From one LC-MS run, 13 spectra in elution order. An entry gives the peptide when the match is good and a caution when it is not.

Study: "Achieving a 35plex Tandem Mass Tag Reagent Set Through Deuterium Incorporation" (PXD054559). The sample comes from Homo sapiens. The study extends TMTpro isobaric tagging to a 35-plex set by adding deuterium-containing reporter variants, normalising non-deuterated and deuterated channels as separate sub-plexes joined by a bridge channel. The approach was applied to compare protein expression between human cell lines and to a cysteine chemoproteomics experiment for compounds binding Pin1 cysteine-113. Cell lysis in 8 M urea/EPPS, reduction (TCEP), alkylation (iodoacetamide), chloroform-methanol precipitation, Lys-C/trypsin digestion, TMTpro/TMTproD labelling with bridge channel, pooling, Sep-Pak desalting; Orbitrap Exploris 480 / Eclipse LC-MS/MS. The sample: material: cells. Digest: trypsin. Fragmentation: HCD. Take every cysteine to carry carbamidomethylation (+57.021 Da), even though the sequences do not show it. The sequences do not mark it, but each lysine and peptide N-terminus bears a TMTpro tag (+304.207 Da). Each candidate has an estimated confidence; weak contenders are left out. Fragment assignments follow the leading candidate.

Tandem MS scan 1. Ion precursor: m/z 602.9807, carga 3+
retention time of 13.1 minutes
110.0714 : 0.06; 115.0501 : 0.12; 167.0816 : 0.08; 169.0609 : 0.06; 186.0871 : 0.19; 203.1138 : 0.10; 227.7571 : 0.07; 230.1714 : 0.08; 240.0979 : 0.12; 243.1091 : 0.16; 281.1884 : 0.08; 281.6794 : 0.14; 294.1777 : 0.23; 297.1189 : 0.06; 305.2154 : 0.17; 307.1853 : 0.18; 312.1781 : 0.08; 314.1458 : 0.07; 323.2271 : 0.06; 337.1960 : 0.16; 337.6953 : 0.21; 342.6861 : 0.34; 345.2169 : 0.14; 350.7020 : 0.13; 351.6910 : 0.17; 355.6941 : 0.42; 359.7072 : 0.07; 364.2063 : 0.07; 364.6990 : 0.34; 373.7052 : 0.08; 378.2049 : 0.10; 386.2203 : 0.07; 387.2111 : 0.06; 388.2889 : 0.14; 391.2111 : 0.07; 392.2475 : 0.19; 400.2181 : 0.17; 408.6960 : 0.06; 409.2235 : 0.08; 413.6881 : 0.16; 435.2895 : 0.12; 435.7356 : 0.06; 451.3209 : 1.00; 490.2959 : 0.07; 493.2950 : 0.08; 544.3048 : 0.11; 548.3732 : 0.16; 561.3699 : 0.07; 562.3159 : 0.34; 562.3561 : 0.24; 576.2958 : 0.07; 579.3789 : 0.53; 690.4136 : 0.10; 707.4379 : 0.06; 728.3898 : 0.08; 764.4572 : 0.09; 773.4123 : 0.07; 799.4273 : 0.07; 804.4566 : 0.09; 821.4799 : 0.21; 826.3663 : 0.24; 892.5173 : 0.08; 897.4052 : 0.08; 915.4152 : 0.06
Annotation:
451.32,y1 +K
579.38,y2 +Q
707.44,y3 +Q
764.46,y4 +G
821.48,y5 +G
892.52,y6 +A
392.25,b1 +S
493.30,b2 +T
915.42,b6
561.37,y2-H2O
562.36,y2-NH3
281.68,y2-NH3^2
690.41,y3-NH3
804.46,y5-NH3
562.32,b3-H3PO4
826.37,b5-H2O
897.41,b6-H2O
186.09,internal AGG
243.11,internal GGQ
314.15,internal GQQ
305.22,intact tag
Possible sequences:
* STS(ph)PSAAGGQQK: 0.98
Neutral mass: 1805.920 Da

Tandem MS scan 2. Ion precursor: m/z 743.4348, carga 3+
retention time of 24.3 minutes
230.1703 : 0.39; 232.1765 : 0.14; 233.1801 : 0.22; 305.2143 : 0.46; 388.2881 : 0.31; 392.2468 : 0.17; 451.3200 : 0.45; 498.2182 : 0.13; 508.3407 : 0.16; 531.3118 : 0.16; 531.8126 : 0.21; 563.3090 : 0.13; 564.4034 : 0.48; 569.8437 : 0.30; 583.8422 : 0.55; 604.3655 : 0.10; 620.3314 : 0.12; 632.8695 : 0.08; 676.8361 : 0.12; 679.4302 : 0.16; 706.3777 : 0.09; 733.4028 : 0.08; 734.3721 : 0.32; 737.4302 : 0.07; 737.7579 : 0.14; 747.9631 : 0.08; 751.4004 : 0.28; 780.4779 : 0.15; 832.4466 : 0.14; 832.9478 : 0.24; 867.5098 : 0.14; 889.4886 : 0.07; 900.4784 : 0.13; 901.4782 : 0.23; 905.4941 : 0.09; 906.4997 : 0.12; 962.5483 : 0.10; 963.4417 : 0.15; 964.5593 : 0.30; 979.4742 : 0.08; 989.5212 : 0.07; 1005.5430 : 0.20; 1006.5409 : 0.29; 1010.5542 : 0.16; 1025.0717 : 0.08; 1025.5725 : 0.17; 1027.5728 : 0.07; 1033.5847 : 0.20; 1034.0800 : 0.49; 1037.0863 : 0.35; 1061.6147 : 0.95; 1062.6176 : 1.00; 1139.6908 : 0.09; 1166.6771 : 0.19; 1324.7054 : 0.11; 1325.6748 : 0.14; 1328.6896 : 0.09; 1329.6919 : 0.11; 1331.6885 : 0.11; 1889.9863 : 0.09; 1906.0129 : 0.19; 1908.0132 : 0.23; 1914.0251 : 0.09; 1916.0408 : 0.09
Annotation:
451.32,y1 +K
564.40,y2 +L
679.43,y3 +D
780.48,y4 +T
867.51,y5 +S
964.56,y6 +P
1061.61,y7 +P
531.31,y7^2
392.25,b1 +S
563.31,b3 +GN
620.33,b4 +G
734.37,b5 +N
1166.68,b6 +K
583.84,b6^2
832.45,b11^2
706.38,a5
737.43,p-NH3^3
498.22,internal PPSTD
305.21,intact tag
531.81,y7^2 iso1
737.76,p-NH3^3 iso1
832.95,b11^2 iso1
1062.62,y7 iso1
Possible sequences:
* SGNGNKPPSTDLK isolated at M+1: 0.99
Neutral mass: 2227.283 Da (M+1 peak)

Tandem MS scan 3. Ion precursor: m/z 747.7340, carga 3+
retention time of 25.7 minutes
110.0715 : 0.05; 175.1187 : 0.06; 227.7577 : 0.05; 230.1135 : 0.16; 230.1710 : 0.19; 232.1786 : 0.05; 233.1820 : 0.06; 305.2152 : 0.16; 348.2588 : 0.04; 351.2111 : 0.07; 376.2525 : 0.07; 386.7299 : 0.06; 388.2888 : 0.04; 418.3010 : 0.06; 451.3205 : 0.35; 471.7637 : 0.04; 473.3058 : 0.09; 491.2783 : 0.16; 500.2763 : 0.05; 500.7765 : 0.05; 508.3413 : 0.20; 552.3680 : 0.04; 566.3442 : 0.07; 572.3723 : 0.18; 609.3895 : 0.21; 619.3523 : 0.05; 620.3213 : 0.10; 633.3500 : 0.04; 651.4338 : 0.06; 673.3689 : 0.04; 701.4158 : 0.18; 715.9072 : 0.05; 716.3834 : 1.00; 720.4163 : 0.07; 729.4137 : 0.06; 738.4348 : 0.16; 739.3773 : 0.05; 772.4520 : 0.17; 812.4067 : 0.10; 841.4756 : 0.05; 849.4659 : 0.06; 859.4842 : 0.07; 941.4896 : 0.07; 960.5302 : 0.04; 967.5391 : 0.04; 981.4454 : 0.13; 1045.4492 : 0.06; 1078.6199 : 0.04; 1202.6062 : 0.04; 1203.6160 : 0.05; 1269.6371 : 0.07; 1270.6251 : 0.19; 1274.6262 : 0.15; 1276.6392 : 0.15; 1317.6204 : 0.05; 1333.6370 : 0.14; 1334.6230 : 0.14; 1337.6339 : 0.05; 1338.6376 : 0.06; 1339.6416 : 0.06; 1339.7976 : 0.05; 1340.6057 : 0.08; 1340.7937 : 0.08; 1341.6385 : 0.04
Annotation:
451.32,y1 +K
508.34,y2 +G
609.39,y3 +T
738.43,y4 +E
967.54,y6 +TQ
473.31,b2 +PA
572.37,b3 +V
701.42,b4 +E
772.45,b5 +A
859.48,b6 +S
960.53,b7 +T
1203.62,b10 +GGE
720.42,y4-H2O
849.47,y5-NH3
841.48,b6-H2O
305.22,intact tag
Possible sequences:
* PAVEASTGGEATQETGK: 0.99
Neutral mass: 2240.180 Da

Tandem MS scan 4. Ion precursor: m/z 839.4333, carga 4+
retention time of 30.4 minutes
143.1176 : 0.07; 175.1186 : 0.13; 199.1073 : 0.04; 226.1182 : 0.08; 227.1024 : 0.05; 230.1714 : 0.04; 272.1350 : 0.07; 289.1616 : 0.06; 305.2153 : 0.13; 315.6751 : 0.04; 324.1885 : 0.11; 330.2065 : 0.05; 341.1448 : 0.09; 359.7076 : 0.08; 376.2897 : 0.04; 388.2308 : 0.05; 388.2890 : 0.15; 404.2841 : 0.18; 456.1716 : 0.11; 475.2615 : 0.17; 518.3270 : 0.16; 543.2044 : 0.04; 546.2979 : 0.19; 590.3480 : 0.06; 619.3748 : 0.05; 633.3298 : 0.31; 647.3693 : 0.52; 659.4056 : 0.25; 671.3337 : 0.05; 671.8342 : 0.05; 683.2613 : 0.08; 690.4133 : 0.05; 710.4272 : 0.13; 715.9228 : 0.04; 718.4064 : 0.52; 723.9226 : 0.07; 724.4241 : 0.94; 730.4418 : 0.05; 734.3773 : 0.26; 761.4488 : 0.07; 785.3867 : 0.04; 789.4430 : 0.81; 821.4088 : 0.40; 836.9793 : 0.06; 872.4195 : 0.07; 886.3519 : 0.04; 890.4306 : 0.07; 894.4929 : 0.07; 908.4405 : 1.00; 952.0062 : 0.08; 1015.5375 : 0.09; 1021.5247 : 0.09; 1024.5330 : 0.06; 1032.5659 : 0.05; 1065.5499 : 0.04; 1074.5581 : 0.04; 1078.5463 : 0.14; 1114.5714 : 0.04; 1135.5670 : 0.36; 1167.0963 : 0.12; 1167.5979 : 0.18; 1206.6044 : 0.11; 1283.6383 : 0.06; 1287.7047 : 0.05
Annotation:
175.12,y1 +R
289.16,y2 +N
388.23,y3 +V
475.26,y4 +S
546.30,y5 +A
633.33,y6 +S
734.38,y7 +T
821.41,y8 +S
908.44,y9 +S
1021.52,y10 +I
1078.55,y11 +G
1135.57,y12 +G
1206.60,y13 +A
404.28,b1 +V
518.33,b2 +N
647.37,b3 +E
718.41,b4 +A
789.44,b5 +A
1015.54,b7 +PE
724.42,b8^2 +K
836.98,b10^2 +PQ
894.49,b11^2 +D
952.01,b12^2 +D
1074.56,b15^2 +SGT
1167.10,b18^2 +AGG
272.14,y2-NH3
890.43,y9-H2O
1065.55,b15-H2O^2
376.29,a1
619.37,a3
690.41,a4
761.45,a5
199.11,internal PE-CO
226.12,internal PQ
227.10,internal PE
341.14,internal PQD
456.17,internal PQDD
543.20,internal PQDDS
659.41,internal PEK
730.44,internal APEK
305.22,intact tag
1167.60,b18^2 iso1
Possible sequences:
* VNEAAPEKPQDDSGTAGGISSTSASVNR isolated at M+1: 0.99
Neutral mass: 3353.704 Da (M+1 peak)

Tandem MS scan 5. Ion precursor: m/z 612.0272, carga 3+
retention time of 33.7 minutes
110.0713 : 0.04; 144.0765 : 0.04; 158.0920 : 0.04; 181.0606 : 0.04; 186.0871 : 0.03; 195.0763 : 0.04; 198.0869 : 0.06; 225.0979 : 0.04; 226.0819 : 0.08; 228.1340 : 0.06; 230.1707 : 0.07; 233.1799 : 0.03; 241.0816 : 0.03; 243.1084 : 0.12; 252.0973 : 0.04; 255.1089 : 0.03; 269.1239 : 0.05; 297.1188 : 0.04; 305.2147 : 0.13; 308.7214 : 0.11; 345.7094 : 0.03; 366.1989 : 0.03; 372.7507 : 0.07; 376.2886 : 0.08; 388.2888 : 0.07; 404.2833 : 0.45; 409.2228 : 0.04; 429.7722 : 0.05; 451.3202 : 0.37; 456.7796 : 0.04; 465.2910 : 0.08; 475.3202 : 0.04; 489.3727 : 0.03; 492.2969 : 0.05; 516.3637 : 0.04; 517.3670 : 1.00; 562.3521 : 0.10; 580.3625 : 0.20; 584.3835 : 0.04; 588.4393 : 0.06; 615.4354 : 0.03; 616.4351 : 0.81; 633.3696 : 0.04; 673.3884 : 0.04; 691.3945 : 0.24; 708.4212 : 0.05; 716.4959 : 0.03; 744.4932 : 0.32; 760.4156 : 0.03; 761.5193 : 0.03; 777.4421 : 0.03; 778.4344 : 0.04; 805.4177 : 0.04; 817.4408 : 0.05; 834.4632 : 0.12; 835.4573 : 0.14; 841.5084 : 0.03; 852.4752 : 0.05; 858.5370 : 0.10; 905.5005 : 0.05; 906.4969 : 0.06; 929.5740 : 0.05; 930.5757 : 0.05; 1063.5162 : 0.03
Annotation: none made
Possible sequences: unidentified
Neutral mass: 1833.060 Da

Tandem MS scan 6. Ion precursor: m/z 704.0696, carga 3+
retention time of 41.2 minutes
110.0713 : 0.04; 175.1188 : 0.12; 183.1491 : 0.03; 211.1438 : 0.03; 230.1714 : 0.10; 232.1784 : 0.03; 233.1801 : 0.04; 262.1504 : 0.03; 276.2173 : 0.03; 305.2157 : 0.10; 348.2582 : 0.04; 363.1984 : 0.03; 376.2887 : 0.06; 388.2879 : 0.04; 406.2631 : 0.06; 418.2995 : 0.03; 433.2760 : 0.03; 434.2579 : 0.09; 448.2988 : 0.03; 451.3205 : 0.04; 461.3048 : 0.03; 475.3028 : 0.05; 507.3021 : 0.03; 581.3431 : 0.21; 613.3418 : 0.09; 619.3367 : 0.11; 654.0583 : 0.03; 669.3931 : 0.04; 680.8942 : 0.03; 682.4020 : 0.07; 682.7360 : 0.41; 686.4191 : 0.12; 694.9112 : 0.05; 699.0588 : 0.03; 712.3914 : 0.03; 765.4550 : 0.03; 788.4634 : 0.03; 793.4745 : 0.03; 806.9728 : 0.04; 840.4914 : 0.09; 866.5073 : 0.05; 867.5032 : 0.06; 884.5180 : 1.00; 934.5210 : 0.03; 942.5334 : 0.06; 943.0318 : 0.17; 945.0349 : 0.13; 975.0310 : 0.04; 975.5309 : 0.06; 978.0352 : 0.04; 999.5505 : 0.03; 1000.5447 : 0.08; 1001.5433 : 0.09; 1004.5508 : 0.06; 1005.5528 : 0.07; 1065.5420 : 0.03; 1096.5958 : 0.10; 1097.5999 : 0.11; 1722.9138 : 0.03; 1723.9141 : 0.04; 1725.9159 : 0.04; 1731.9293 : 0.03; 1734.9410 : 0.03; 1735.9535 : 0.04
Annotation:
175.12,y1 +R
262.15,y2 +S
363.20,y3 +T
686.42,y6 +PLL
884.52,y8 +PT
999.55,y9 +D
1096.60,y10 +P
434.26,b1 +E
507.30,b3^2 +M(ox)K
613.34,b5^2 +PD
712.39,b7^2 +PT
669.39,y6-NH3
866.51,y8-H2O
406.26,a1
682.40,p-CH4SO^3
305.22,intact tag
682.74,p-CH4SO^3 iso1
867.50,y8-H2O iso1
1097.60,y10 iso1
Possible sequences:
* EM(ox)KPDPTPLLTSR isolated at M+1: 0.99
Neutral mass: 2109.187 Da (M+1 peak)

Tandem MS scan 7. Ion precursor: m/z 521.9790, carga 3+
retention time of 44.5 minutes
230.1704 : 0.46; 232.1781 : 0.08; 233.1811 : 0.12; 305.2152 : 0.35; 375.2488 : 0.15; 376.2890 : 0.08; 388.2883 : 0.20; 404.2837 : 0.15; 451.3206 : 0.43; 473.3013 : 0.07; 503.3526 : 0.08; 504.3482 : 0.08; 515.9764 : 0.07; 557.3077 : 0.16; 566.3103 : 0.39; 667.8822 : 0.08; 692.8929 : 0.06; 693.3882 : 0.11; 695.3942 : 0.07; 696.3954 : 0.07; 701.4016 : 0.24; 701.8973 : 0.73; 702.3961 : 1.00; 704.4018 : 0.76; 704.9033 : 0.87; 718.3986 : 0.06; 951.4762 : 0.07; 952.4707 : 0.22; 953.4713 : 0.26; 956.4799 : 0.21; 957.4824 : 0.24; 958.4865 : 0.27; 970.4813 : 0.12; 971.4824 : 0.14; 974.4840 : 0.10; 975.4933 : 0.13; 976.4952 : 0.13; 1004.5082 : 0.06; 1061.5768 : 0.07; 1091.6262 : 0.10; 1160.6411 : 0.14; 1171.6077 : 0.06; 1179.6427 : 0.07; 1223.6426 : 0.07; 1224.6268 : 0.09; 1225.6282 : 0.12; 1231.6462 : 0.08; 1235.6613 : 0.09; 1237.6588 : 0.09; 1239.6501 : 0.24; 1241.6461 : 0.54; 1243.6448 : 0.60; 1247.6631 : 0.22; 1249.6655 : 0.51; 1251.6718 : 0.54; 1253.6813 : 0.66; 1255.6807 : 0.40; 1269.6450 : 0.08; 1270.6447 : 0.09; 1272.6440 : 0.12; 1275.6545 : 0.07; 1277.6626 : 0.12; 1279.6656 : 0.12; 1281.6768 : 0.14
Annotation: none made
Possible sequences: unknown
Neutral mass: 1562.915 Da

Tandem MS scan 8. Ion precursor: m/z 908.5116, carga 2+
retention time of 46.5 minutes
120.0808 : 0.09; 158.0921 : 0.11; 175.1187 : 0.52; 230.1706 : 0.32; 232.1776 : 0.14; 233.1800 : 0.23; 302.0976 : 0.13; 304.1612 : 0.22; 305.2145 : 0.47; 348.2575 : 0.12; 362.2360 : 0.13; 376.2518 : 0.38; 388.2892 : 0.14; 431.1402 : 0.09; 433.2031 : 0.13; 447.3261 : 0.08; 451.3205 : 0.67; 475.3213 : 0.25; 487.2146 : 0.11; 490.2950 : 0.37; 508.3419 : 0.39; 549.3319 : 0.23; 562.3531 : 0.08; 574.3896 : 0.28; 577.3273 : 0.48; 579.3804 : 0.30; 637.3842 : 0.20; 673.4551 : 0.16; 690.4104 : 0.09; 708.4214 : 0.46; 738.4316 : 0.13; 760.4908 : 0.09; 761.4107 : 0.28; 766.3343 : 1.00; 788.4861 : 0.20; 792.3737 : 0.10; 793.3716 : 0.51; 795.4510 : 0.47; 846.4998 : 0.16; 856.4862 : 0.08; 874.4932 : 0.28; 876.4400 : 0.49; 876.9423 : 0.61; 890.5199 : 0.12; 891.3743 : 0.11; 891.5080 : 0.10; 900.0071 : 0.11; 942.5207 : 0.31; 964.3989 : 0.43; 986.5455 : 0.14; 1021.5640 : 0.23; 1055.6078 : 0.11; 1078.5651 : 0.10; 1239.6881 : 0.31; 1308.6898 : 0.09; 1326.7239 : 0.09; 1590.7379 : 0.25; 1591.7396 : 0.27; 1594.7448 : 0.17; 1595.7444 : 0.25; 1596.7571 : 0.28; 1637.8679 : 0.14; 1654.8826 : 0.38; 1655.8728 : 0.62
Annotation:
451.32,y1 +K
508.34,y2 +G
637.38,y3 +E
738.43,y4 +T
795.45,y5 +G
942.52,y6 +F
1055.61,y7 +L
1239.69,y9 +PS
1326.72,y10 +S
376.25,b1 +A
490.30,b2 +N
577.33,b3 +S
761.41,b5 +PS
874.49,b6 +L
1021.56,b7 +F
856.49,b6-H2O
348.26,a1
549.33,a3
846.50,a6
120.08,imm. F
305.21,intact tag
Possible sequences:
* ANSPSLFGTEGK: 0.99
Neutral mass: 1815.009 Da

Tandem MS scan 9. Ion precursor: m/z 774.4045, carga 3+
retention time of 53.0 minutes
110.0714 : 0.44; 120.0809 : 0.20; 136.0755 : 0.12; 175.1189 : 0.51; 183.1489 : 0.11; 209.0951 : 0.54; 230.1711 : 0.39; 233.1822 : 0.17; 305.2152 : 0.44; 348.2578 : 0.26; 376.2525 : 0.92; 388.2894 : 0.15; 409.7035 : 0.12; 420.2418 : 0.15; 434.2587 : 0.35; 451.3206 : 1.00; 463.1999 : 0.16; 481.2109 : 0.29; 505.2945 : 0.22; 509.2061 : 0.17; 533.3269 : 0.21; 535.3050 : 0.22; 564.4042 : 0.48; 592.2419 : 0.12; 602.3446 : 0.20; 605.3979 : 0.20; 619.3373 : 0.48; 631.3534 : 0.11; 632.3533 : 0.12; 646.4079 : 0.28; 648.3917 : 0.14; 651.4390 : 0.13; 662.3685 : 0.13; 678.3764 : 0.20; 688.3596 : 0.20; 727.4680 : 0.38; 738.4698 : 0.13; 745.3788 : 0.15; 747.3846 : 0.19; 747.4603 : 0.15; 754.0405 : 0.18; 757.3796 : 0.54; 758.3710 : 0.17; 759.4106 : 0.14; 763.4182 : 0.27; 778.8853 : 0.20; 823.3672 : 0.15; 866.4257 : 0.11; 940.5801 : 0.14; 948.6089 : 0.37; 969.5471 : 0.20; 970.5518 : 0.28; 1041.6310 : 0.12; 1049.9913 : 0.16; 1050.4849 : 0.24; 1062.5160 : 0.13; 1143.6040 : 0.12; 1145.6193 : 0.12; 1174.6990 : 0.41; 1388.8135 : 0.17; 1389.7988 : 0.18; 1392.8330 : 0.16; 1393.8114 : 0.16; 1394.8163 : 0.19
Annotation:
175.12,y1 +R
631.35,y5
759.41,y6 +Q
969.55,y8 +PL
1143.60,y10 +SS
434.26,b1 +E
535.31,b2 +T
648.39,b3 +I
763.42,b4 +D
305.22,intact tag
Possible sequences:
* ETIDNN(deam)SVSSPLQSLQQR: 0.45
* ETIDN(deam)NSVSSPLQSLQQR: 0.25
* ETIDNNSVSSPLQSLQQR isolated at M+1: 0.15
Neutral mass: 2320.192 Da

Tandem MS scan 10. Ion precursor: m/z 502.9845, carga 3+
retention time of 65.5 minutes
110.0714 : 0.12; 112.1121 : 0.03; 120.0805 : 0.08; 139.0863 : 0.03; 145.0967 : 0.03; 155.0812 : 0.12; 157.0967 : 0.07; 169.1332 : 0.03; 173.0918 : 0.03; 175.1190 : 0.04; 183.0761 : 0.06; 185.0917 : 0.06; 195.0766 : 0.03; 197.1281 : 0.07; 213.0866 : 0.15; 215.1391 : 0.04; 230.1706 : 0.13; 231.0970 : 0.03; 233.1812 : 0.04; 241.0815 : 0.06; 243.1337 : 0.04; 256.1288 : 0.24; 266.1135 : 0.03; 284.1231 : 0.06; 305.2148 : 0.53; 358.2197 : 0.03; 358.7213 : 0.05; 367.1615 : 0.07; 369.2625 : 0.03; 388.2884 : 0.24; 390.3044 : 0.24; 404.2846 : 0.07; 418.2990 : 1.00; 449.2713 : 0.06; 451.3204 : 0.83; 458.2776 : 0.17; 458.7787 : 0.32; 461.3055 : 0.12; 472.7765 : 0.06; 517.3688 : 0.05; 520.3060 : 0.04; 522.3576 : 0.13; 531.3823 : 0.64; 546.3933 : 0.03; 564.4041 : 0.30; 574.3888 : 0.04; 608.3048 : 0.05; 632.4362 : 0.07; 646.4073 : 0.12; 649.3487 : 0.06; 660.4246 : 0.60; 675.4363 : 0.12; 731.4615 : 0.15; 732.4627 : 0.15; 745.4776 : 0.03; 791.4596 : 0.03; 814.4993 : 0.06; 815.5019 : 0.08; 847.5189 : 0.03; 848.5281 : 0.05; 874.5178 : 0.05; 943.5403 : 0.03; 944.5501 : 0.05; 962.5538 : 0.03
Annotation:
451.32,y1 +K
564.40,y2 +L
675.44,y3 +E(-h2o)
847.52,y5 +AT
418.30,b1 +L
531.38,b2 +L
660.42,b3 +E
731.46,b4 +A
943.54,b6 +TE(-h2o)
546.39,y2-H2O
814.50,b5-H2O
390.30,a1
632.44,a3
145.10,internal AT-CO
155.08,internal AT-H2O
173.09,internal AT
185.09,internal TE(-h2o)-CO
195.08,internal TE(-h2o)-H2O
213.09,internal TE(-h2o)
215.14,internal LE-CO
243.13,internal LE
266.11,internal ATE(-h2o)-H2O
284.12,internal ATE(-h2o)
305.21,intact tag
Possible sequences:
* LLEATE(-h2o)LK: 0.45
* LLEAT(-h2o)ELK: 0.40
Same sequence; the site is what is uncertain.
Neutral mass: 1505.932 Da

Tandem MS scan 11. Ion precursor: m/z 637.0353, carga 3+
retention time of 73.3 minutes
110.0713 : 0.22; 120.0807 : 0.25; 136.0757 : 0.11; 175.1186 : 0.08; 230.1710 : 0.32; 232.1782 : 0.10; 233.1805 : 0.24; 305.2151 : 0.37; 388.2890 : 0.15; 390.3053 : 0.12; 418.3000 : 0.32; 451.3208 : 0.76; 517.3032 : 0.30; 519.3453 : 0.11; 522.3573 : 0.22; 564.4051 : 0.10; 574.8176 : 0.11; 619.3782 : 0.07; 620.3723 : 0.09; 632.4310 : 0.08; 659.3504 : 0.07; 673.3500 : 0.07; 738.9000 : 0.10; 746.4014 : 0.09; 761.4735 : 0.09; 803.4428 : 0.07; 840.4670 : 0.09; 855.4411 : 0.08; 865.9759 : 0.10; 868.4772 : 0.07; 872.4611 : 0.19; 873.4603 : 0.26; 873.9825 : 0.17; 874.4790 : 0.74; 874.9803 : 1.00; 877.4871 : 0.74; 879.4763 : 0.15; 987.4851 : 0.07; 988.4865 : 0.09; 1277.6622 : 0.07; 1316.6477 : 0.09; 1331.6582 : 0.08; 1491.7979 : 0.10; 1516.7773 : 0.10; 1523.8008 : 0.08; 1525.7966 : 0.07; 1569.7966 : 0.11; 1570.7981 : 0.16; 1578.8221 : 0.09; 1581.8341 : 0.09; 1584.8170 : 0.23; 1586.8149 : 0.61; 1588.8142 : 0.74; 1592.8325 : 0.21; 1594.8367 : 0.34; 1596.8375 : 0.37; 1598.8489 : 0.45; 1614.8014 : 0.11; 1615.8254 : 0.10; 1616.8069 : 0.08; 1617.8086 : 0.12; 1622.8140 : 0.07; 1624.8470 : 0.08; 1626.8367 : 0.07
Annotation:
451.32,y1 +K
564.41,y2 +I
574.82,y7^2
1277.66,y8 +E
1491.80,y10 +TL
746.40,y10^2
418.30,b1 +L
519.35,b2 +T
632.43,b3 +L
761.47,b4 +E
390.31,a1
120.08,imm. F
305.22,intact tag
Possible sequences:
* LTLEDQATFIK with a sodium ion in place of a proton (+21.982 Da) (unlocalised): 0.90
Neutral mass: 1908.084 Da

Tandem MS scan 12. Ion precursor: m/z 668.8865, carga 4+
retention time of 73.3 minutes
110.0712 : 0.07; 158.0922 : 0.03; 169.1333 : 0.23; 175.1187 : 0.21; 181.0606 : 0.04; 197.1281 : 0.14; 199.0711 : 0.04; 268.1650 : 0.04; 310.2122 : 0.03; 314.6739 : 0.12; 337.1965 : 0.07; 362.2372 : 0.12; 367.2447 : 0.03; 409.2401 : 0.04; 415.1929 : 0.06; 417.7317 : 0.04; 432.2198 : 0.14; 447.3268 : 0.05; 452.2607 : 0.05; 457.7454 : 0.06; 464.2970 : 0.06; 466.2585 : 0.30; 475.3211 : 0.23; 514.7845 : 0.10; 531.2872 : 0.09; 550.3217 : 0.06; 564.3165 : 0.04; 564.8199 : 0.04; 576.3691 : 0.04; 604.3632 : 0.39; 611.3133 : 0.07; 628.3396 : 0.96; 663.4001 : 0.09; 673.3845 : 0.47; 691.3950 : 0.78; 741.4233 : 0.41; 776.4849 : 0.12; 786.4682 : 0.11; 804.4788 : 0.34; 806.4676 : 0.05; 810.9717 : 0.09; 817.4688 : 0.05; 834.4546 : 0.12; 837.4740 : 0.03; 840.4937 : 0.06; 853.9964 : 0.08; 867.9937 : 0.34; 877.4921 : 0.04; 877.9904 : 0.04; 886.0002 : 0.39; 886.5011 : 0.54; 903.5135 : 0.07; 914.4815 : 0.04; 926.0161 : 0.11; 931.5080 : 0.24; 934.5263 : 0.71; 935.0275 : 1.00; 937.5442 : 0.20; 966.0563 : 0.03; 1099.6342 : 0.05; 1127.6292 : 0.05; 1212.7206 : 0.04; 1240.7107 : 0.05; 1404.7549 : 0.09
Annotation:
175.12,y1 +R
432.22,y4 +AGE
531.29,y5 +V
628.34,y6 +P
314.67,y6^2
741.42,y7 +L
840.49,y8 +V
937.54,y9 +P
1404.75,y13
837.47,y15^2 +LR
886.00,y16^2 +P
934.53,y17^2 +P
362.24,b1 +G
475.32,b2 +L
604.36,b3 +E
691.40,b4 +S
804.48,b5 +L
810.97,b12^2
867.99,b13^2 +N
966.06,b15^2 +PV
158.09,y1-NH3
415.19,y4-NH3
611.31,y6-NH3
877.49,y16-NH3^2
926.02,y17-NH3^2
673.38,b4-H2O
786.47,b5-H2O
447.33,a2
576.37,a3
663.40,a4
776.48,a5
169.13,internal PV-CO
197.13,internal PV
268.17,internal PVA
310.21,internal PVL
367.24,internal PLR
464.30,internal PPLR
877.99,y16-NH3^2 iso1
886.50,y16^2 iso1
935.03,y17^2 iso1
Possible sequences:
* GLESLPPLRPQQNPVLPVAGER isolated at M+1: 0.99
Neutral mass: 2671.517 Da (M+1 peak)

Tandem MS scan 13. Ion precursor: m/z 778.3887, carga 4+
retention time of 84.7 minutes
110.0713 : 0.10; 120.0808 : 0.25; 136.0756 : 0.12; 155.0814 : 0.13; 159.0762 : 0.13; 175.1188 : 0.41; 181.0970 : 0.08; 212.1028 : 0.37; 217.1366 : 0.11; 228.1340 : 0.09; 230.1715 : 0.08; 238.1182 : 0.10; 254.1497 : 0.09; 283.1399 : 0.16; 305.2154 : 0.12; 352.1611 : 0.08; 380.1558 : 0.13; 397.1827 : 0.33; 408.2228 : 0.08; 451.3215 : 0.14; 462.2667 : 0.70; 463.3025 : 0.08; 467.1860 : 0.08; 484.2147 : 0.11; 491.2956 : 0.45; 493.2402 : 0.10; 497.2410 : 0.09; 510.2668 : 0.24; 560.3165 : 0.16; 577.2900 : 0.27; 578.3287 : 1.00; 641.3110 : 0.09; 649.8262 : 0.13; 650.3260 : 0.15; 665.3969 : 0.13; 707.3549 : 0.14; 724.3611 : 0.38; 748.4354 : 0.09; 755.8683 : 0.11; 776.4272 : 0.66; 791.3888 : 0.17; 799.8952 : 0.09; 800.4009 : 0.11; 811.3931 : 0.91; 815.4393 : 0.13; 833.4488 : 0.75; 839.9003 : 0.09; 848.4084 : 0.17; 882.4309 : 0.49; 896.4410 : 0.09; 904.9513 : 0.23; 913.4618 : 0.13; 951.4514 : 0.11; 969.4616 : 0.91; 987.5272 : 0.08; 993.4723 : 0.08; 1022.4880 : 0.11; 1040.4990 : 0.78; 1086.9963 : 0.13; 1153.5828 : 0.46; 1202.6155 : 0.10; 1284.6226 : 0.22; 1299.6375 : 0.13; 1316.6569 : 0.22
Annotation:
175.12,y1 +R
462.27,y4 +STV
577.29,y5 +D
724.36,y6 +F
811.39,y7 +S
882.43,y8 +A
969.46,y9 +S
1040.50,y10 +A
1153.58,y11 +L
1284.62,y12 +M
491.30,b1 +W
578.33,b2 +S
776.43,b4 +PT
833.45,b5 +G
987.53,b7 +PG
1202.62,b9 +TN
1316.66,b10 +N
951.45,y9-H2O
1022.49,y10-H2O
560.32,b2-H2O
815.44,b5-H2O
1299.64,b10-NH3
463.30,a1
748.44,a4
155.08,internal GP
159.08,internal TG
212.10,internal NP
228.13,internal NL
283.14,internal PNA
397.18,internal NPNA
484.21,internal PGTNN
510.27,internal PNANL
641.31,internal PNANLM
120.08,imm. F
305.22,intact tag
Possible sequences:
* WSPTGPGTNNPNANLMLASASFDSTVR isolated at M+1: 0.98
Neutral mass: 3109.526 Da (M+1 peak)